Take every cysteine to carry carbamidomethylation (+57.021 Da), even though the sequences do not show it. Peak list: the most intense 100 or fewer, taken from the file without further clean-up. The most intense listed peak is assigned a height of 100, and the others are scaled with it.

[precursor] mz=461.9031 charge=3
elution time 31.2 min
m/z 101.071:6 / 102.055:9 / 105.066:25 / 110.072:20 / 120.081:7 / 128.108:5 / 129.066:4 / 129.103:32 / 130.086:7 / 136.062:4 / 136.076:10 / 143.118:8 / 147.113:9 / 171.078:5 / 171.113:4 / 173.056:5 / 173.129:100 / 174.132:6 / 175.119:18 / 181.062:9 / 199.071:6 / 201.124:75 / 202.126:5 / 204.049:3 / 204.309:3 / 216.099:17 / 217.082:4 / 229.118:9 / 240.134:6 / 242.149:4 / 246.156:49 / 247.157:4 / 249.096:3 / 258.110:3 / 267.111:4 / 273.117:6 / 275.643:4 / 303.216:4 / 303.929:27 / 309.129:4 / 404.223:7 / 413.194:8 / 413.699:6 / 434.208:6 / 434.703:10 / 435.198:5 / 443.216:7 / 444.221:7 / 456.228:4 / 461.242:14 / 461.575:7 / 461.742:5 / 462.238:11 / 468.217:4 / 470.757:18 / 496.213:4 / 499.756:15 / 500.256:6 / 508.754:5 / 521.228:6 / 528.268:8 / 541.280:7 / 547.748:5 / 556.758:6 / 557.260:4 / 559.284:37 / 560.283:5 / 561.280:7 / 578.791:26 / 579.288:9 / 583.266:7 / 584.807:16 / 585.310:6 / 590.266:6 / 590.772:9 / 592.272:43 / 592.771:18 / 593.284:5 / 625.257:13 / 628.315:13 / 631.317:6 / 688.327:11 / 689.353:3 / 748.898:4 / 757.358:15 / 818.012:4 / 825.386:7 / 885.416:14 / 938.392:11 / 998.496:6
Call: SQGIIQESHTQR (near certain)
Modifications: none
Share of listed intensity explained: 21%
Cleavages seen: 9 of 11
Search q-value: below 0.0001
Protein: Nesprin-1 (Syne1, Q6ZWR6)
Position in protein: 5080-5091
Order not shown by the fragments: S1-Q2, T10-Q11
Peaks accounted for: 101.071 [Q immonium] | 102.055 [E immonium] | 110.072 [H immonium] | 175.119 [y1] | 199.071 [b2-NH3] | 216.099 [b2] | 273.117 [b3] | 404.223 [y3] | 434.208 [y7-H2O^2] | 434.703 [y7-NH3^2] | 443.216 [y7^2] | 456.228 [parent-NH3^3] | 499.756 [y8^2] | 500.256 [y8^2 13C] | 541.280 [y4] | 584.807 [y10^2] | 585.310 [y10^2 13C] | 628.315 [y5] | 757.358 [y6] | 885.416 [y7] | 998.496 [y8]

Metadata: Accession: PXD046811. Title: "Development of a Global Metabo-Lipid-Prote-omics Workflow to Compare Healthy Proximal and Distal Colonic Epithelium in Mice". Species: Mus musculus. Proteins were subjected to digestion with trypsin. Fragmentation by HCD; spectra measured on Q Exactive HF-X.